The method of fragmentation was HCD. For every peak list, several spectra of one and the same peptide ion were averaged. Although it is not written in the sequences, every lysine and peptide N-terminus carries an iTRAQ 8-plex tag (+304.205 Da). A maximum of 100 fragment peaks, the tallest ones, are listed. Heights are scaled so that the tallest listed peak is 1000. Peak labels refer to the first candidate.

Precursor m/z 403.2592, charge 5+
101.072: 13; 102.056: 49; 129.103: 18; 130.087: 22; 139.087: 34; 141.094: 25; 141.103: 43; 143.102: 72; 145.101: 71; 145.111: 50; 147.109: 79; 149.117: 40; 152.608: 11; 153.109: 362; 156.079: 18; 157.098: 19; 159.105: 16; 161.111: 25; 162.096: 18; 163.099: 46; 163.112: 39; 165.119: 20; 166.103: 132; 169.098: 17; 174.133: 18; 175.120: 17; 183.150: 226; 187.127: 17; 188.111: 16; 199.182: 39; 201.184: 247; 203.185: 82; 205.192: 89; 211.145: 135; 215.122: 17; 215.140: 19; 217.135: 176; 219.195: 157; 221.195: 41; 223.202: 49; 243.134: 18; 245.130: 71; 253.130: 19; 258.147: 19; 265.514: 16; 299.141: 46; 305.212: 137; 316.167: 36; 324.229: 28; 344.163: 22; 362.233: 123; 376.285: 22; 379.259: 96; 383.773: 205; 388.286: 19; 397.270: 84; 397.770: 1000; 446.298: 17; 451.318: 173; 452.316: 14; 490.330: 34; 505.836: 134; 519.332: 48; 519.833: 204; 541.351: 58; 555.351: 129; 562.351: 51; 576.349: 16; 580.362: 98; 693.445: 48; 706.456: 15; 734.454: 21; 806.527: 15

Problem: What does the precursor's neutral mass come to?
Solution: The neutral mass is 2011.260 Da, from (m/z − 1.00728) × 5.

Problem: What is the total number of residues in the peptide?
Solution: Number of residues: 10.

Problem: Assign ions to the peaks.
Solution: y1 +K = 451.318, y2 +E = 580.362, y3 +L = 693.445, y4 +L = 806.527, b1 +G = 362.233, b2^2 +K = 397.770, b3^2 +P = 446.298, b4^2 +F = 519.833, b5^2 +A = 555.351, y2-18 = 562.351, PFA internal = 316.167, PLL internal = 324.229, imm(E) = 102.056, intact tag = 305.212, y1 13C = 452.316

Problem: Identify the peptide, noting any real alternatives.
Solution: {"GKPFAPLLEK": 0.99}

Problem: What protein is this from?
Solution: Large ribosomal subunit protein uL2 (rplB, P60422), residues 27 to 36.

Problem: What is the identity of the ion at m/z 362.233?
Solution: m/z: 362.233 | Ion: b1 | Description: the first residue (G), charge 1+

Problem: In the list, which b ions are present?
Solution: b1, b2, b3, b4 and b5.